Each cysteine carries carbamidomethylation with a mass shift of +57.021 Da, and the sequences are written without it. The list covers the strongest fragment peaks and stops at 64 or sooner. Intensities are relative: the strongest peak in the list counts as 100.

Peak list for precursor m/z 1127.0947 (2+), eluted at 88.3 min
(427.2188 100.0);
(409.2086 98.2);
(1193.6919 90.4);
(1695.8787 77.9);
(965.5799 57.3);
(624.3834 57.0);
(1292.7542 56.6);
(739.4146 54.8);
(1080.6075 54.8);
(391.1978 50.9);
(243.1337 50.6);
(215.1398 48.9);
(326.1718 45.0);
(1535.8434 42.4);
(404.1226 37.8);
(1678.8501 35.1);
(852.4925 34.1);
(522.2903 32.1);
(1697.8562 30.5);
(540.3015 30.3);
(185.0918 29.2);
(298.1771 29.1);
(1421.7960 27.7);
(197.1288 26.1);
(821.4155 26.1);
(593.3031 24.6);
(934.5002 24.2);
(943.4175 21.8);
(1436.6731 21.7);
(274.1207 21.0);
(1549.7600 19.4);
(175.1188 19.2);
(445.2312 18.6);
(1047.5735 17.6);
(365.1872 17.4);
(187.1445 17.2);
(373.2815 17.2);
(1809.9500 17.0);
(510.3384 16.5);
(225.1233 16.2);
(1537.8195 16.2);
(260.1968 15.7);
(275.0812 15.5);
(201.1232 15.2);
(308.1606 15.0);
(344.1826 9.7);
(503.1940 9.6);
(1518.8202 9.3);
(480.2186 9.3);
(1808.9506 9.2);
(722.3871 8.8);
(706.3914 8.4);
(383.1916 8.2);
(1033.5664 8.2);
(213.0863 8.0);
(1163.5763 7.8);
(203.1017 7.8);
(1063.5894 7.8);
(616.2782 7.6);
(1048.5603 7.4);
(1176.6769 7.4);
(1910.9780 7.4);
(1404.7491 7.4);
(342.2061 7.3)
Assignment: ELTTICNEVLDLIDNHLLK
P(correct): 99%
PTMs: only the fixed ones
Monoisotopic mass: 2252.1722 Da
Bonds covered: 16 of 18
Observed mass: 2252.175 Da
Matched peaks: [(427.2188, "b4-H2O"), (1193.6919, "y10"), (1695.8787, "y14"), (965.5799, "y8"), (624.3834, "y5"), (1292.7542, "y11"), (739.4146, "y6"), (1080.6075, "y9"), (243.1337, "b2"), (215.1398, "a2"), (326.1718, "b3-H2O"), (1535.8434, "y13"), (404.1226, "internal CNE"), (1678.8501, "y14-NH3"), (852.4925, "y7"), (540.3015, "b5-H2O"), (185.0918, "internal TT-H2O"), (1421.7960, "y12"), (943.4175, "b8-H2O"), (274.1207, "internal IC"), (445.2312, "b4"), (373.2815, "y3"), (1809.9500, "y15 isotope"), (510.3384, "y4"), (225.1233, "b2-H2O"), (260.1968, "y2"), (275.0812, "internal CN"), (344.1826, "b3"), (503.1940, "internal CNEV"), (1518.8202, "y13-NH3"), (480.2186, "internal IDNH"), (1808.9506, "y15"), (722.3871, "y6-NH3"), (203.1017, "internal TT"), (1063.5894, "y9-NH3"), (1176.6769, "y10-NH3")]

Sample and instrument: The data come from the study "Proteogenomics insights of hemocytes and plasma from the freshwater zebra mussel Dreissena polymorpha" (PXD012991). The sample analysed here came from Dreissena polymorpha. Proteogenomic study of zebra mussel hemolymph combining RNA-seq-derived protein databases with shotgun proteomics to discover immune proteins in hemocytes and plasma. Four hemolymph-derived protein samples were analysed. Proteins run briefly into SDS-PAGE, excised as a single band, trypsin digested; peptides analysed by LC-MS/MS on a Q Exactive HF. Proteolysis was carried out with trypsin.